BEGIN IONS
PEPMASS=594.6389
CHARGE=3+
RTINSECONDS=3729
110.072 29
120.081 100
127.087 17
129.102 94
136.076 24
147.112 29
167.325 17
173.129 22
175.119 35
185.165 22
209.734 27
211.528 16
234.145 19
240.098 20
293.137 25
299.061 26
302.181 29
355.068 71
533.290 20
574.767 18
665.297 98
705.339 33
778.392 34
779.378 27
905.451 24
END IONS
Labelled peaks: 147.11: y1+; 234.15: y2+; 533.29: y5+; 705.34: y7+; 905.45: y9+; 665.30: b7+; 778.39: b8+; 129.10: y1-H2O+; 110.07: H immonium
Suggested sequence: ADHGNVALVSLGDLGESK 0.90
Modified residues: none; Molecular formula: C75H124N22O28; Precursor mass error: -0.4 ppm; Explained intensity: 43%; From protein: Calcineurin-like phosphoesterase domain-containing protein (PTTT1_LOCUS41649, A0A8J9SC46); Protein positions: 74-91

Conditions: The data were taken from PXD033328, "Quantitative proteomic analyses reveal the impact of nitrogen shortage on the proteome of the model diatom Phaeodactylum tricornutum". Organism: Phaeodactylum tricornutum. For digestion, trypsin was used. Run on Q Exactive HF, fragmented with HCD.